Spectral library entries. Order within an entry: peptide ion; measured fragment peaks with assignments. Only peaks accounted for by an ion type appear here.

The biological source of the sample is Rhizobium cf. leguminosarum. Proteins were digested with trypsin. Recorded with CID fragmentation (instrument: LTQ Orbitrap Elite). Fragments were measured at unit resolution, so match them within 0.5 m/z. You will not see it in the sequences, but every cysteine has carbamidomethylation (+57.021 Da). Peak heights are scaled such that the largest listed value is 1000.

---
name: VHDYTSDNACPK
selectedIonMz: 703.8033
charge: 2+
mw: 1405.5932
masses: [236.91, 243.98, 334.00, 352.01, 353.07, 404.03, 475.09, 487.10, 515.16, 588.17, 589.18, 590.19, 598.17, 616.19, 654.26, 685.28, 694.76, 791.23, 792.32, 800.22, 818.33, 819.28, 892.36, 893.28, 932.35, 1003.37, 1004.37, 1038.39, 1055.39, 1056.43, 1146.32, 1152.38, 1163.46, 1164.38, 1170.46, 1171.46]
heights: [307, 62, 83, 233, 29, 48, 44, 45, 105, 18, 261, 47, 60, 124, 512, 50, 243, 292, 83, 18, 163, 68, 380, 88, 36, 52, 22, 18, 343, 166, 22, 61, 195, 102, 1000, 467]
label: ["b(2)", "y(2)", "b(3)-H2O", "b(3)", "b(3) iso1", "y(3)", "y(4)", "a(4)", "b(4)", "a(5)", "y(5)", "y(5) iso1", "b(5)-H2O", "b(5)", "y(11)++", "b(6)-H2O", "parent-H2O++", "y(7)", "y(7) iso1", "b(7)-H2O", "b(7)", "b(7) iso1", "y(8)", "y(8) iso1", "b(8)", "b(9)", "b(9) iso1", "y(9)-NH3", "y(9)", "y(9) iso1", "b(10)-NH3", "y(10)-H2O", "b(10)", "b(10) iso1", "y(10)", "y(10) iso1"]
Probability correct: 0.99

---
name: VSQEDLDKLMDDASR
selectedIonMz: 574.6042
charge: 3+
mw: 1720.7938
masses: [296.98, 333.01, 347.44, 443.99, 448.02, 468.08, 512.50, 514.59, 525.51, 541.54, 542.03, 562.98, 564.10, 582.16, 637.53, 639.80, 694.10, 704.19, 768.25, 787.13, 811.78, 915.28, 1028.40]
heights: [70, 126, 77, 82, 251, 190, 629, 145, 157, 138, 198, 661, 162, 116, 126, 362, 431, 647, 1000, 75, 948, 114, 126]
label: ["b(3)-H2O", "y(3)", "y(6)++", "b(4)", "y(4)", "y(8)++", "y(13)+++", "b(9)++", "y(9)++", "y(14)+++", "b(5)-NH3", "y(5)", "y(5) iso1", "y(10)++", "b(11)++", "y(11)++", "y(6)", "y(12)++", "y(13)++", "b(7)", "y(14)++", "b(8)", "b(9)"]
Probability correct: 0.99

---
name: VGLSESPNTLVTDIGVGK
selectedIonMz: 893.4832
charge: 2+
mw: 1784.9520
masses: [360.13, 473.24, 486.20, 555.17, 588.18, 650.83, 689.34, 758.85, 788.44, 789.43, 815.31, 843.96, 867.44, 901.53, 980.52, 1002.53, 1079.55, 1097.57, 1116.67, 1213.71, 1214.64, 1295.71, 1300.71, 1301.72, 1313.65, 1409.74, 1426.79, 1429.81, 1582.79, 1583.80]
heights: [134, 101, 72, 79, 97, 72, 320, 86, 276, 72, 66, 66, 64, 84, 130, 66, 135, 141, 85, 1000, 482, 64, 667, 316, 104, 72, 124, 85, 117, 70]
label: ["y(4)", "y(5)", "b(5)", "b(6)-H2O", "y(6)", "y(13)++", "y(7)", "y(15)++", "y(8)", "y(8) iso1", "y(16)++", "y(17)++", "b(9)-H2O", "y(9)", "b(10)-H2O", "y(10)", "b(11)-H2O", "b(11)", "y(11)", "y(12)", "y(12) iso1", "b(13)-H2O", "y(13)", "y(13) iso1", "b(13)", "b(14)-NH3", "b(14)", "y(14)", "b(16)", "b(16) iso1"]
Probability correct: 0.99